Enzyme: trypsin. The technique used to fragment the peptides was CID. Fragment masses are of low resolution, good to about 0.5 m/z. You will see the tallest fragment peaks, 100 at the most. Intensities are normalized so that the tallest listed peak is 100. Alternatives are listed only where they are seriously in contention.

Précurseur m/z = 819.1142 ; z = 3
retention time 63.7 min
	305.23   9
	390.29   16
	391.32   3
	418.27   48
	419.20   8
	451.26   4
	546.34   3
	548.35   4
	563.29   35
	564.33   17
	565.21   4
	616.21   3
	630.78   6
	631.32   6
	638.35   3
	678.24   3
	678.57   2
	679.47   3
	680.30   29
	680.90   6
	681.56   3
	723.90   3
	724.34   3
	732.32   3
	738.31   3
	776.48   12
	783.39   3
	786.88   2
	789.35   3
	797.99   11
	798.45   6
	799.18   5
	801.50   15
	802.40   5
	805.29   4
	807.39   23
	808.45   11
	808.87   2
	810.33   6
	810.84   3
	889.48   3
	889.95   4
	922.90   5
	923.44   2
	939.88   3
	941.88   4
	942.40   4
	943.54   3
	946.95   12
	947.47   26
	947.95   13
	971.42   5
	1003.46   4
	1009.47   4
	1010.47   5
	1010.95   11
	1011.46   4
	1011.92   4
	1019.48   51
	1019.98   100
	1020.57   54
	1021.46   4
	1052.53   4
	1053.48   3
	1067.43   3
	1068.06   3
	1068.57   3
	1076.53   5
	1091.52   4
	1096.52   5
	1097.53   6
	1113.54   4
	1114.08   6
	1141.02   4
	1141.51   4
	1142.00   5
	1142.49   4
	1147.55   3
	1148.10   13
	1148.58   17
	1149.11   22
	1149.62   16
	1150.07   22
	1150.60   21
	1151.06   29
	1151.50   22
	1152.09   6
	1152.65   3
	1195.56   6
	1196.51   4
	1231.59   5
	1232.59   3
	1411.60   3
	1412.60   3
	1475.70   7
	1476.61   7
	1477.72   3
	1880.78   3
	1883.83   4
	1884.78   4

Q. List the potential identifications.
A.
- (+304.21)-LPPK(+304.21)SEVSSDEDIQFR 99%

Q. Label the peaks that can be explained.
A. 563.29 is y4 | 678.24 is y5 | 807.39 is y6 | 1009.47 is y8 | 1096.52 is y9 | 1195.56 is y10 | 1411.60 is y12 | 1019.98 is y15(2+) | 418.27 is b1 | 723.90 is b8(2+) | 889.48 is b11(2+) | 947.47 is b12(2+) | 305.23 is y2-17 | 789.35 is y6-18 | 390.29 is a1 | 680.30 is y15(3+) or b7(2+) | 1010.95 is y15-17(2+) or y15-18(2+) | 419.20 is b1 M+1 | 564.33 is y4 M+1 | 808.45 is y6 M+1 | 1196.51 is y10 M+1 | 1412.60 is y12 M+1